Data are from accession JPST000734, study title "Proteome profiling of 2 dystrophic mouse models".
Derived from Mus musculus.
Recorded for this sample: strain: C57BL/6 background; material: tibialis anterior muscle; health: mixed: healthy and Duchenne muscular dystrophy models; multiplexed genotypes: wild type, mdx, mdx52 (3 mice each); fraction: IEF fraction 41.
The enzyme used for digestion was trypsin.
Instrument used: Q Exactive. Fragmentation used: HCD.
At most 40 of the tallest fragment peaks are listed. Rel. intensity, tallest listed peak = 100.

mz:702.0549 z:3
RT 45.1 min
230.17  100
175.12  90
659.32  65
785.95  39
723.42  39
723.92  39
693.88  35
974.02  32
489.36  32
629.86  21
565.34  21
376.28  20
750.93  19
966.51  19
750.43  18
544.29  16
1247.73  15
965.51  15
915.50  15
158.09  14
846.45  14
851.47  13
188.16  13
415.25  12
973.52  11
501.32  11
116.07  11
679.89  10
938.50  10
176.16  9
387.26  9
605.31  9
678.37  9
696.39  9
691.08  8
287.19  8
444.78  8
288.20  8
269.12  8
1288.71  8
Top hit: [TMT6plex]-GQEDLK[TMT6plex]EQLAMVER 0.99
Mods: a TMT 6/10/11-plex tag on the N-terminus and a TMT 6/10/11-plex tag on K6
Error: +1.4 ppm
Precursor neutral mass: 2103.143 Da
Fragment ions:
| m/z | ion |
|---|---|
| 175.12 | y_1 |
| 605.31 | y_5 |
| 846.45 | y_7 |
| 723.42 | y_10^2+ |
| 287.19 | b_1 |
| 415.25 | b_2 |
| 544.29 | b_3 |
| 659.32 | b_4 |
| 565.34 | b_6^2+ |
| 629.86 | b_7^2+ |
| 693.88 | b_8^2+ |
| 750.43 | b_9^2+ |
| 785.95 | b_10^2+ |
| 851.47 | b_11^2+ |
| 158.09 | y_1-NH3 |
| 230.17 | cleaved tag |
| 723.92 | y_10^2+ 13C |
| 750.93 | b_9^2+ 13C |